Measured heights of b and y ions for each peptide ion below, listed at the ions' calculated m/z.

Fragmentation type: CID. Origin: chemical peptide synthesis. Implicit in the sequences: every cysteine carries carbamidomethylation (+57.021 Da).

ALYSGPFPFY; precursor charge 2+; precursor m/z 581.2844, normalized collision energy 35
182.081 = 22 = y1
185.128 = 3 = b2
329.150 = 4 = y2
348.192 = 8 = b3
426.202 = 100 = y3
435.224 = 12 = b4
492.245 = 5 = b5
573.271 = 21 = y4
670.324 = 8 = y5
727.345 = 19 = y6
736.366 = 78 = b7
814.377 = 18 = y7
833.419 = 4 = b8
977.440 = 10 = y8
980.488 = 73 = b9

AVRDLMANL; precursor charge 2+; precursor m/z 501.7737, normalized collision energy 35
171.113 = 2 = b2
246.145 = 27 = y2
317.182 = 23 = y3
327.214 = 10 = b3
343.686 = 4 = b6++
379.205 = 5 = b7++
416.721 = 1 = y7++
436.226 = 100 = b8++
442.241 = 6 = b4
448.222 = 14 = y4
466.255 = 8 = y8++
555.325 = 20 = b5
676.333 = 6 = y6
686.365 = 47 = b6
757.403 = 67 = b7
832.435 = 8 = y7
871.445 = 31 = b8

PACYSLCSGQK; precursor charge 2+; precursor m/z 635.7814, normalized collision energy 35
275.171 = 2 = y2
329.128 = 45 = b3
332.193 = 8 = y3
390.189 = 1 = y7++
419.225 = 22 = y4
471.721 = 5 = y8++
492.191 = 22 = b4
551.736 = 41 = y9++
579.223 = 53 = b5
587.255 = 8 = y10++
692.340 = 44 = y6
779.372 = 83 = y7
852.338 = 9 = b7
939.370 = 4 = b8
942.435 = 100 = y8
996.391 = 3 = b9
1102.466 = 86 = y9
1124.450 = 13 = b10
1173.503 = 23 = y10

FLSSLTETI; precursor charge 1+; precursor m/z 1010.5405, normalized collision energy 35
348.192 = 2 = b3
362.192 = 3 = y3
435.224 = 8 = b4
463.240 = 7 = y4
548.308 = 32 = b5
576.324 = 10 = y5
649.356 = 29 = b6
663.356 = 8 = y6
750.388 = 37 = y7
778.398 = 81 = b7
863.472 = 3 = y8
879.446 = 100 = b8

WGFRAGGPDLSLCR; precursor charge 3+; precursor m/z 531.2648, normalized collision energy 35
175.119 = 3 = y1
224.620 = 1 = y3++
244.108 = 4 = b2
268.136 = 6 = y4++
324.679 = 6 = y5++
335.150 = 18 = y2
391.176 = 2 = b3
415.209 = 3 = b8++
430.718 = 19 = y7++
448.234 = 40 = y3
459.229 = 4 = y8++
472.722 = 15 = b9++
487.740 = 1 = y9++
523.258 = 3 = y10++
535.266 = 38 = y4
547.278 = 2 = b4
572.780 = 5 = b11++
601.309 = 10 = y11++
618.315 = 1 = b5
629.322 = 1 = b12++
648.350 = 30 = y5
675.336 = 48 = b6
703.354 = 100 = y13++
709.338 = 2 = b13++
732.358 = 12 = b7
763.377 = 7 = y6
860.429 = 2 = y7
944.437 = 5 = b9

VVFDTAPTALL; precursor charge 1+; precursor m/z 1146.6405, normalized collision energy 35
417.271 = 1 = y4
514.324 = 53 = y5
585.361 = 6 = y6
633.324 = 15 = b6
686.408 = 6 = y7
730.377 = 8 = b7
801.435 = 3 = y8
831.425 = 5 = b8
902.462 = 63 = b9
948.504 = 11 = y9
1015.546 = 100 = b10

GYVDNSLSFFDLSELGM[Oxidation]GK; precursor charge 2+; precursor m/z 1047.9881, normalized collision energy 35
408.191 = 11 = y4
435.187 = 1 = b4
521.275 = 14 = y5
549.230 = 1 = b5
636.262 = 2 = b6
650.318 = 18 = y6
673.818 = 4 = y12++
737.350 = 28 = y7
749.346 = 5 = b7
830.898 = 3 = y15++
836.378 = 3 = b8
850.434 = 36 = y8
888.411 = 7 = y16++
937.946 = 8 = y17++
965.461 = 62 = y9
983.447 = 18 = b9
1019.477 = 2 = y18++
1112.529 = 71 = y10
1130.515 = 10 = b10
1245.542 = 19 = b11
1259.598 = 52 = y11
1346.630 = 100 = y12
1358.626 = 10 = b12
1445.658 = 7 = b13
1459.714 = 22 = y13
1546.746 = 16 = y14
1574.701 = 10 = b14
1660.789 = 7 = y15
1687.785 = 12 = b15
1744.807 = 2 = b16
1775.816 = 5 = y16
1891.842 = 4 = b17
1948.863 = 1 = b18

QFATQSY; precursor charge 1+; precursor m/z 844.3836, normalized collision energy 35
276.134 = 7 = b2
347.171 = 20 = b3
397.172 = 27 = y3
448.219 = 38 = b4
498.219 = 47 = y4
569.257 = 40 = y5
576.278 = 100 = b5
663.310 = 96 = b6
716.325 = 7 = y6